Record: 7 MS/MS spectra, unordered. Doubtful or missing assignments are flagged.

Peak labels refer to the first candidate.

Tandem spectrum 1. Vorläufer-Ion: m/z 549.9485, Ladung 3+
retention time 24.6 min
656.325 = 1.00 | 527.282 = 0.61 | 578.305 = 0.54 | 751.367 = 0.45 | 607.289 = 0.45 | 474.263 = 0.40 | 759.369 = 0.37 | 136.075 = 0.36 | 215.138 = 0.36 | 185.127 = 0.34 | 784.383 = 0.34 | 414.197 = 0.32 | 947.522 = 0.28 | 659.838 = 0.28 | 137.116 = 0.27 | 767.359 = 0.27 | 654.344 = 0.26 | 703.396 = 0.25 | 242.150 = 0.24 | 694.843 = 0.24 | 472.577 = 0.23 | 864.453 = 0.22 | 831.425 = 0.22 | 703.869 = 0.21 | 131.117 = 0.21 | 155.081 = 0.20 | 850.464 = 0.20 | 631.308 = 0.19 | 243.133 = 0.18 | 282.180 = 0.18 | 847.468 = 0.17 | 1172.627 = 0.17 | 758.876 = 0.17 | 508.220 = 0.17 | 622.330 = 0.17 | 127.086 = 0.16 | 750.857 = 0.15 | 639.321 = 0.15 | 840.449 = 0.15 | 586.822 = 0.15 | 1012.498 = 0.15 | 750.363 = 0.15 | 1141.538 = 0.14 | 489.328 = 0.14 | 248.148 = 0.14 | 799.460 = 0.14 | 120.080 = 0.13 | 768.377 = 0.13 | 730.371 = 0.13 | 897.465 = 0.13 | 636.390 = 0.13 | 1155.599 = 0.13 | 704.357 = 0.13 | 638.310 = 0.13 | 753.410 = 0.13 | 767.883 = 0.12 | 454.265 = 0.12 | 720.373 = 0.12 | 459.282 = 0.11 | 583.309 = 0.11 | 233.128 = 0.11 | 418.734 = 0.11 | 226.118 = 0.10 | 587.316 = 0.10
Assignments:
185.127  y1
242.150  b2
414.197  y3
527.282  y4
638.310  y5-H2O
639.321  y10++
656.325  y5
694.843  y11-H2O++
751.367  b6
758.876  y12-H2O++
759.369  y12-NH3++
767.359  y6-NH3
767.883  y12++
784.383  y6
864.453  b7
897.465  y7
1012.498  y8
1141.538  y9
Leading candidate: LQEK(+8)EDLQELNDR(+10) (confidence 0.99)
Calculated monoisotopic mass: 1646.8230 Da
Order taken from the database: N11-D12

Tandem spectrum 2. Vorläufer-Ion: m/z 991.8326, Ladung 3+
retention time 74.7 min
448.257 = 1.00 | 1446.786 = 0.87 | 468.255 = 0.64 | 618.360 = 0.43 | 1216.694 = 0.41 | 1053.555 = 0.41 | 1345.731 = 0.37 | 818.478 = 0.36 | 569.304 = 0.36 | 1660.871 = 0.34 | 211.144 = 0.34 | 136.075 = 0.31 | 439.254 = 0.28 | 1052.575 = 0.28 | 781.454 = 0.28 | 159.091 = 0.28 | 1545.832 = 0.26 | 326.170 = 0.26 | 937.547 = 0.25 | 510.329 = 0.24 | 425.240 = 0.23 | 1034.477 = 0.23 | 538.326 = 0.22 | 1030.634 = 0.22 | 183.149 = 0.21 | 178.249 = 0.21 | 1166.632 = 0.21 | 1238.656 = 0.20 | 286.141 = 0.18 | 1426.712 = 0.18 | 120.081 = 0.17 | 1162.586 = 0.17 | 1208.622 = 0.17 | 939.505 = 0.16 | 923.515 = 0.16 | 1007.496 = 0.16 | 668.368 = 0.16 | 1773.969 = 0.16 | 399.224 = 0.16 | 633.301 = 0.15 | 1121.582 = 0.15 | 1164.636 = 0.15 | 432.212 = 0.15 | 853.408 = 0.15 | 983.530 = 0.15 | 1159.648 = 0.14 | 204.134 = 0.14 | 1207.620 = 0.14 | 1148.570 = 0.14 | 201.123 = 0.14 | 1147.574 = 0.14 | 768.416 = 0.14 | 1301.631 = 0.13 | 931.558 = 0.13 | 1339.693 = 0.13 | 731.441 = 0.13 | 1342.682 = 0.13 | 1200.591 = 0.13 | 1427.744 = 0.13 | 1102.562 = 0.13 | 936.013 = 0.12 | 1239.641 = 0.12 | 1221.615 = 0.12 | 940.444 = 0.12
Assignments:
136.075  Y immonium
159.091  W immonium
286.141  internal TPS
326.170  y6-NH3++
468.255  y4
569.304  y5
668.368  y6
781.454  y7
853.408  b9-H2O
937.547  y9
1034.477  b10
1052.575  y10
1147.574  b11
1148.570  b11 isotope
1200.591  b12-H2O
1221.615  y11-NH3
1238.656  y11
1339.693  y12
1426.712  y13
Leading candidate: ILGQEGDASYLASEISTWDGVIVTPSEK(+8) (confidence 0.90)
Calculated monoisotopic mass: 2972.4746 Da
Order taken from the database: I1-Y10, A12-I15, G20-V21, P25-K28

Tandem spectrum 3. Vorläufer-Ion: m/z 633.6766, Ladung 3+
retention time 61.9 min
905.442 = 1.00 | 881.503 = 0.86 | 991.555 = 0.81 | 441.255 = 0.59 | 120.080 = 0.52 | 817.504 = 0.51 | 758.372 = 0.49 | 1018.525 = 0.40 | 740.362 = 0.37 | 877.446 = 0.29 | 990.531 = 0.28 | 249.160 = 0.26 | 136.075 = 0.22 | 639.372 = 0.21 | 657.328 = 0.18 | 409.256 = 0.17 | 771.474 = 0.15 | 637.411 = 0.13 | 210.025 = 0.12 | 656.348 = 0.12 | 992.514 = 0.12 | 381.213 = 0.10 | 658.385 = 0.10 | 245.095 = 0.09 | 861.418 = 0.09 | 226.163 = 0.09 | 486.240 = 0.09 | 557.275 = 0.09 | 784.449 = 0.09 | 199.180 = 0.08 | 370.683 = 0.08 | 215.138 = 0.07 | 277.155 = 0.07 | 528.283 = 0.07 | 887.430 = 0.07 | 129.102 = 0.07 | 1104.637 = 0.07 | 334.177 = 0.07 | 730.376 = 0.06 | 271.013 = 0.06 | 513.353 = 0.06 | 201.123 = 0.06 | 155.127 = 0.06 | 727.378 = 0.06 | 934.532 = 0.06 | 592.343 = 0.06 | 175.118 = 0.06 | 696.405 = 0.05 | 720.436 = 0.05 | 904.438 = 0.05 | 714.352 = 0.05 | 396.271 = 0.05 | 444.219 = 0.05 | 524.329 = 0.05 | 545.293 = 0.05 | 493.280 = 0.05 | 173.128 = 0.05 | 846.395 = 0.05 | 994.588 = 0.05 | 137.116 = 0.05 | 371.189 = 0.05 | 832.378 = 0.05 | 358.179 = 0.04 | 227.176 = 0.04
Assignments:
120.080  F immonium
137.116  y1-H2O
155.127  y1
226.163  y2
245.095  internal PM(ox)
249.160  b2-NH3
358.179  internal LPM(ox)
370.683  b6-H2O++
381.213  b3
396.271  y4
409.256  y8-CH4SO++
441.255  y8++
444.219  b7-H2O++
486.240  internal PM(ox)LQ
524.329  y5
528.283  b4
557.275  internal PM(ox)LQA
637.411  y6
656.348  internal PM(ox)LQAV
657.328  b5
730.376  a6
740.362  b6-H2O
758.372  b6
784.449  y7
817.504  y8-CH4SO
877.446  a7
881.503  y8
887.430  b7-H2O
905.442  b7
990.531  a8
994.588  y9
1018.525  b8
Leading candidate: R(+10)VDFETFLPM(ox)LQAVAK(+8) (confidence 0.99)
Calculated monoisotopic mass: 1898.0091 Da
Order taken from the database: R1-D3, A13-V14

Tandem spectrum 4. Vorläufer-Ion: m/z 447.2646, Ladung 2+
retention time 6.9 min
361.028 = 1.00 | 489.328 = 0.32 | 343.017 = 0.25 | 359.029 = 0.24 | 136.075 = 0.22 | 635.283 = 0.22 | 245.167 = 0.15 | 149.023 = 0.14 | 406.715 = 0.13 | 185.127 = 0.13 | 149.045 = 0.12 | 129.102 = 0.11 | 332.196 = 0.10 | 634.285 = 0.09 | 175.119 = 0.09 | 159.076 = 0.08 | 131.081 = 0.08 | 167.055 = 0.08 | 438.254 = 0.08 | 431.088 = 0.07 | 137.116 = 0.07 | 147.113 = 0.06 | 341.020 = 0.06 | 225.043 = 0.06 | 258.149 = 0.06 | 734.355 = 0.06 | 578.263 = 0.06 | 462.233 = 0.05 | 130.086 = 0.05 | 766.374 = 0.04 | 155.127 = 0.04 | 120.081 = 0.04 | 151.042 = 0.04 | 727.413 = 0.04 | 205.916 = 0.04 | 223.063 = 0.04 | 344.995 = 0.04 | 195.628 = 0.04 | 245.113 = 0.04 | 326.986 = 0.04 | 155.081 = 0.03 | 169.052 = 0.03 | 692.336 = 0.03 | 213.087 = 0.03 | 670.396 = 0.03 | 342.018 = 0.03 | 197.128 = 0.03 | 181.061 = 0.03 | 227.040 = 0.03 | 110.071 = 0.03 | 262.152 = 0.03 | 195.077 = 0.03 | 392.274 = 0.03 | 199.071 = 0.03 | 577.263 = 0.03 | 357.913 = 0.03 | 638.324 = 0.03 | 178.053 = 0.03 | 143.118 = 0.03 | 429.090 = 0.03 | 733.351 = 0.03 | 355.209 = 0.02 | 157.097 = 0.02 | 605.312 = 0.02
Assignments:
185.127  y1
258.149  b5++
355.209  b7++
438.254  parent-H2O++
670.396  y6
727.413  y7
Leading candidate: R(+10)GPPPPPR(+10) (confidence 0.35)

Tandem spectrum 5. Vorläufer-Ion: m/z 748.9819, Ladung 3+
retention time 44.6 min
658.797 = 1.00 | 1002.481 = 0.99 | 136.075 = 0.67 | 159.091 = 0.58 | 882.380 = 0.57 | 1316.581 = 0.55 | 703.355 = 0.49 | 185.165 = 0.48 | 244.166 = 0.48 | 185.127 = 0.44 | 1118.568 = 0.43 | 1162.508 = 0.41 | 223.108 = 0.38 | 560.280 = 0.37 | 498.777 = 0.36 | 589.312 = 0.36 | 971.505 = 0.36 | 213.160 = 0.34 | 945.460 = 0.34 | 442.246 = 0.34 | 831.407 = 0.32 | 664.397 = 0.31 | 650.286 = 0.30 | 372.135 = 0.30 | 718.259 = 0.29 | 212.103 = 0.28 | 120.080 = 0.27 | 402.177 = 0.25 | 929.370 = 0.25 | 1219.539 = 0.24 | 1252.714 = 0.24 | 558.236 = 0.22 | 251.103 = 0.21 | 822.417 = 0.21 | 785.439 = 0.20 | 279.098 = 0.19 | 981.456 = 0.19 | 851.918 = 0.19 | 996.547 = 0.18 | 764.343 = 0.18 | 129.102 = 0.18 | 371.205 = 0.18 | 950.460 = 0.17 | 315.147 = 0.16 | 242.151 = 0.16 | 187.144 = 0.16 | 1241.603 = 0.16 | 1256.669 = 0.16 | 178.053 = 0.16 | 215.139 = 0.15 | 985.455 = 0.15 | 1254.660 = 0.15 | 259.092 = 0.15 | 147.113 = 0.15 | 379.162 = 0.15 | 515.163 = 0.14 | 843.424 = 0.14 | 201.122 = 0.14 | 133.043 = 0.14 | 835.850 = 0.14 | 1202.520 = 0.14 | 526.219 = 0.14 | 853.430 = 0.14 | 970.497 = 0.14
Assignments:
120.080  F immonium
133.043  C(cam) immonium
159.091  W immonium
185.127  y1
212.103  internal PN
315.147  internal WQ
371.205  y2
372.135  internal C(cam)PN
442.246  y3
558.236  b5
589.312  y4
650.286  y11-NH3++
658.797  y11++
703.355  y5
718.259  b6
764.343  y13++
831.407  y6
835.850  y14-NH3++
929.370  b8
945.460  y7
985.455  y8-NH3
1002.481  y8
1162.508  y9
1202.520  y10-NH3
1219.539  y10
1316.581  y11
Leading candidate: AGDWQC(cam)PNPGC(cam)GNQNFAWR(+10) (confidence 0.99)
Calculated monoisotopic mass: 2243.9253 Da
Order taken from the database: A1-Q5, P7-N8

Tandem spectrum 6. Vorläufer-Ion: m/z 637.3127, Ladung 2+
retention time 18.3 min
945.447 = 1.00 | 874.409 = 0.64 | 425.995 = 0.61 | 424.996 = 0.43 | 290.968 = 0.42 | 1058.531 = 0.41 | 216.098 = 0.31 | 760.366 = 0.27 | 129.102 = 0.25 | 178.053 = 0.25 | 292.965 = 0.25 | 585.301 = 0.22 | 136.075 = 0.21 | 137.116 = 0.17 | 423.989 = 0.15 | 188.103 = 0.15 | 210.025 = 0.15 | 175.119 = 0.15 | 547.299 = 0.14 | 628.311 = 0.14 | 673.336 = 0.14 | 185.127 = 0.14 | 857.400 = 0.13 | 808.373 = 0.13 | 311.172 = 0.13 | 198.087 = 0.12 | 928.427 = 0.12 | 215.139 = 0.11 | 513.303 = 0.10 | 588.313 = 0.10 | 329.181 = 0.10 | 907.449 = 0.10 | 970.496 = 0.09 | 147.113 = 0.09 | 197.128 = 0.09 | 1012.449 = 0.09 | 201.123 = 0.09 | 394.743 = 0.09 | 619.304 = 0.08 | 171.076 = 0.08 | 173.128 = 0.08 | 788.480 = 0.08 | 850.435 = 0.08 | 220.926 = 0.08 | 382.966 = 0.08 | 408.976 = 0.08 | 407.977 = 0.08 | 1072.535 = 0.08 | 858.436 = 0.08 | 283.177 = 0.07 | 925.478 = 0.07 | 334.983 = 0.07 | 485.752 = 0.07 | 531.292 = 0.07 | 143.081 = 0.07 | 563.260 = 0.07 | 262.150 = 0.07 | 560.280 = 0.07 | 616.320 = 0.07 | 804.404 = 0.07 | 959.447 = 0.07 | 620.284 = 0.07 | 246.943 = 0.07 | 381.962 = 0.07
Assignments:
185.127  y1
188.103  a2
198.087  b2-H2O
216.098  b2
311.172  b3-H2O
329.181  b3
513.303  y5
628.311  parent-H2O++
673.336  y6
760.366  y7
874.409  y8
928.427  y9-NH3
945.447  y9
1058.531  y10
Leading candidate: NTLANSC(cam)GTGIR(+10) (confidence 0.99)
Calculated monoisotopic mass: 1272.6120 Da
Order taken from the database: N1-T2, G8-I11

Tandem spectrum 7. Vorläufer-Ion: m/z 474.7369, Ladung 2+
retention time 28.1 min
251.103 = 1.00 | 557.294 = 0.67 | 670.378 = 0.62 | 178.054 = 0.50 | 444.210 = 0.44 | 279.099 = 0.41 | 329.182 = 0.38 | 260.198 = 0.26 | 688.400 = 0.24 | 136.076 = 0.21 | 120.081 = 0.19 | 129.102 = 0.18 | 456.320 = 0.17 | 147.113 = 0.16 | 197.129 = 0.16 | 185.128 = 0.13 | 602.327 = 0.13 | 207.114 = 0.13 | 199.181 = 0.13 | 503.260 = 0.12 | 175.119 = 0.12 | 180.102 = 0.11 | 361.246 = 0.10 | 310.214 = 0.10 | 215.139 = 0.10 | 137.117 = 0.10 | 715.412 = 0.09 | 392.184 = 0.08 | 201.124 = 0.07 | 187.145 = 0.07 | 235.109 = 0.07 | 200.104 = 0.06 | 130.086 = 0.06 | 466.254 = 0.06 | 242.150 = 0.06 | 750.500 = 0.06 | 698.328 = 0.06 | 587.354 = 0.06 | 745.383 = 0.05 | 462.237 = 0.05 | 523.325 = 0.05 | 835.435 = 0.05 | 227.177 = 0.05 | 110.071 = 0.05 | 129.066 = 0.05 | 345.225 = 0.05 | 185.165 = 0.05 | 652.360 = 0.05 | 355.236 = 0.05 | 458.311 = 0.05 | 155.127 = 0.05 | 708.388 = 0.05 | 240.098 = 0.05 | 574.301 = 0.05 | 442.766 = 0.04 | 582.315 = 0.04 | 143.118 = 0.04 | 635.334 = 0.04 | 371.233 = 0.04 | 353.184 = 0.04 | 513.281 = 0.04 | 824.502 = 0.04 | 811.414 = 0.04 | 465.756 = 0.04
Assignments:
136.076  Y immonium
185.128  y1
199.181  internal LI-CO
227.177  internal LI
251.103  a2
279.099  b2
329.182  y3
392.184  b3
444.210  y4
557.294  y5
670.378  y6
Leading candidate: DYLIDGSR(+10) (confidence 0.99)
Calculated monoisotopic mass: 947.4588 Da
Order taken from the database: D1-Y2, G6-S7

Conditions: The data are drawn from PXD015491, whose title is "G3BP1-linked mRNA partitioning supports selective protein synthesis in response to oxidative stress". Taxon: Homo sapiens. The study asks how the stress granule nucleator G3BP1 partitions mRNAs and proteins under arsenite-induced oxidative stress in prostate cancer PC-3 cells. For proteomics, APEX proximity labelling compared heavy SILAC cells expressing APEX-G3BP1 with light SILAC cells expressing empty APEX vector, with or without arsenite. Biotinylated proteins were pulled down with streptavidin and the light and heavy samples were mixed per run. Recorded for this sample: strain: PC-3; material: cells; extract: streptavidin pull-down of APEX-biotinylated proteins; silac mix: light empty-vector APEX control and heavy APEX-G3BP1. The peptides come from proteins digested with trypsin. The instrument was Orbitrap Fusion Lumos, and the fragmentation method was HCD.